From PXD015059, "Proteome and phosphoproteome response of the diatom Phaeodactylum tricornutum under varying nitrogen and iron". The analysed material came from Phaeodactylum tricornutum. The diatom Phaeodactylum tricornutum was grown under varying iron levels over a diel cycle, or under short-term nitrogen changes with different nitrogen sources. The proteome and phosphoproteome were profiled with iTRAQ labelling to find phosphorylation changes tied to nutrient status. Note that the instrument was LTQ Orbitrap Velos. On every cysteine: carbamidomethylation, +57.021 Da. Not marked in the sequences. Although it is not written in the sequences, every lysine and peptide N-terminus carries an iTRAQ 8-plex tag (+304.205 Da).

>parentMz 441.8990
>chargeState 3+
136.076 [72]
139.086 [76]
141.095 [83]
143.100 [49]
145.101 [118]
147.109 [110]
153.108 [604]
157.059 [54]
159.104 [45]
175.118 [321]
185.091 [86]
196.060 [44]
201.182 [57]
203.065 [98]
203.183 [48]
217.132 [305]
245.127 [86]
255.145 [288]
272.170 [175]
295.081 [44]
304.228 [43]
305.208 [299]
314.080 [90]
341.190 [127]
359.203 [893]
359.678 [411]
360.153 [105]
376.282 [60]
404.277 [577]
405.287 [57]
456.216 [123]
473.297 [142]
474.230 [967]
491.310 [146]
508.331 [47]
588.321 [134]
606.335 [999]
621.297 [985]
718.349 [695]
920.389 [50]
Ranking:
* VSDPFDSPR - 99%
Modifications: only the fixed ones | Elemental formula: C51[13C]7H90N15[15N]O19 | Mass error: -1.6 ppm | Explained intensity: 83% | Bonds covered: 8 of 8 | Order not shown by the fragments: none
Ions assigned: {"175.118": "y1", "185.091": "internal SP", "203.065": "internal SD", "217.132": "internal PF-CO", "245.127": "internal PF", "255.145": "y2-NH3", "272.170": "y2", "305.208": "tag ion", "341.190": "y3-H2O", "359.203": "y3", "359.678": "y6++", "360.153": "internal DPF", "376.282": "a1", "404.277": "b1", "405.287": "b1 iso1", "456.216": "y4-H2O", "473.297": "b2-H2O", "474.230": "y4", "491.310": "b2", "588.321": "b3-H2O", "606.335": "b3", "621.297": "y5", "718.349": "y6"}